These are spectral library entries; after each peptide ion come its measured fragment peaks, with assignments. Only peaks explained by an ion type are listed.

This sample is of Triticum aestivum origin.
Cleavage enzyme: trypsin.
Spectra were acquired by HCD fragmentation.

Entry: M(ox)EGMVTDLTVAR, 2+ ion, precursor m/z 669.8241
175.120 903 y(1)
249.092 336 a(2)
277.086 413 b(2)
334.107 492 b(3)
446.274 159 y(4)
559.357 379 y(5)
674.386 208 y(6)
775.433 999 y(7)
1005.539 181 y(9)
1062.565 620 y(10)
Conf.: secure

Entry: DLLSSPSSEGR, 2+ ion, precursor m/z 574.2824
112.087 60 immonium R-17
175.119 302 y(1)
201.124 999 a(2)
229.119 659 b(2)
232.141 109 y(2)
316.654 102 y(6)^2
342.205 76 b(3)
411.224 61 b(4)-18
535.248 86 y(5)
632.301 572 y(6)
719.333 374 y(7)
788.355 67 y(8)-18
806.367 952 y(8)
919.449 287 y(9)
Conf.: secure